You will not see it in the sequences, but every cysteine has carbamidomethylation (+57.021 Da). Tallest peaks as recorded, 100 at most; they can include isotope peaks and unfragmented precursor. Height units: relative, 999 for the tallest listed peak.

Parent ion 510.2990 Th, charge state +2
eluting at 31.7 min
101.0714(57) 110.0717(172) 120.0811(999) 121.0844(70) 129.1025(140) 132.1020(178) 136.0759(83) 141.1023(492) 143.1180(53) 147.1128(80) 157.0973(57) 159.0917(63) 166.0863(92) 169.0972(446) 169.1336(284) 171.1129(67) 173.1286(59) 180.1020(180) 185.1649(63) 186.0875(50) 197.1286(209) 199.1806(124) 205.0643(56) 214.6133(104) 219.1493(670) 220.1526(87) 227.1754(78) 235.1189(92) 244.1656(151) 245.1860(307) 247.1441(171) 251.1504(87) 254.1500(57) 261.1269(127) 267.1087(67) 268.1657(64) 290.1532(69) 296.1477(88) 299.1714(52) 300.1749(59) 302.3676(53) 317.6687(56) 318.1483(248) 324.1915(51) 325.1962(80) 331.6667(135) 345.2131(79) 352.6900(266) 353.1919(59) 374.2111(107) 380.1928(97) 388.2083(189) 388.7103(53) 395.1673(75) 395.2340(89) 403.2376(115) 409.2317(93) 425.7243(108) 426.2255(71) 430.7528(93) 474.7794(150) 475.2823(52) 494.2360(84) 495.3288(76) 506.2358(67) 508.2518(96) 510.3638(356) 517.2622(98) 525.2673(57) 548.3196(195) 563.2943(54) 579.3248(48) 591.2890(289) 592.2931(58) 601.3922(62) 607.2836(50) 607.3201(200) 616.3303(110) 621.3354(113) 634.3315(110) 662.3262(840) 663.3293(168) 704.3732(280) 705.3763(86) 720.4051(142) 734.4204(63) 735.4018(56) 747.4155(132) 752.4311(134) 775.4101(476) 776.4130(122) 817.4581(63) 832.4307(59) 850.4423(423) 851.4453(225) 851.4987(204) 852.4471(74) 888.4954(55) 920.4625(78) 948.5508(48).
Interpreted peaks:
662.3262	b6
141.1023	a2
775.4101	b7
169.0972	b2
245.1860	y2
591.2890	int. PVQEH
704.3732	int. PVQEHL
851.4987	y7
388.2083	b7(2+)
132.1020	y1
110.0717	imm(H)
663.3293	b6 iso1
474.7794	y8(2+)
331.6667	b6(2+)
752.4311	y6
747.4155	a7
776.4130	b7 iso1
634.3315	a6
380.1928	int. EHL
508.2518	int. QEHL
705.3763	int. PVQEHL iso1
494.2360	int. VQEH
227.1754	y2-H2O
495.3288	y4
395.1673	int. QEH
268.1657	b3
734.4204	y6-H2O
592.2931	int. PVQEH iso1
525.2673	b5
101.0714	imm(Q)
735.4018	y6-NH3
888.4954	b8
388.7103	b7(2+) iso1
475.2823	y8(2+) iso1
948.5508	y8
Rank 1: APVQEHLLL
Reliability: 99%
Could also be: none found
Mods: none; Precursor error: +2.3 ppm; Matched intensity: 41%; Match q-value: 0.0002; Taxon: Legionella pneumophila; Termini: one end was not made by the enzyme

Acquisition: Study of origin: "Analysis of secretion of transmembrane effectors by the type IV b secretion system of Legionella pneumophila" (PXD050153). Sample origin: Legionella pneumophila. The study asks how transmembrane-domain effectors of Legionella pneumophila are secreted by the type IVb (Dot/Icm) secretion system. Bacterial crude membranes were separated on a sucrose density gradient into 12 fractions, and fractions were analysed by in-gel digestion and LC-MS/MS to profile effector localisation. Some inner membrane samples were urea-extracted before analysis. Sucrose gradient membrane fractionation into 12 fractions, optional 8 M urea extraction, SDS-PAGE, in-gel trypsin/chymotrypsin digestion; Easy-nLC 1200 reversed phase 57 or 87 min gradient, Q Exactive HF data-dependent HCD. Enzyme used for proteolysis: trypsin. Tandem mass spectra were obtained by HCD.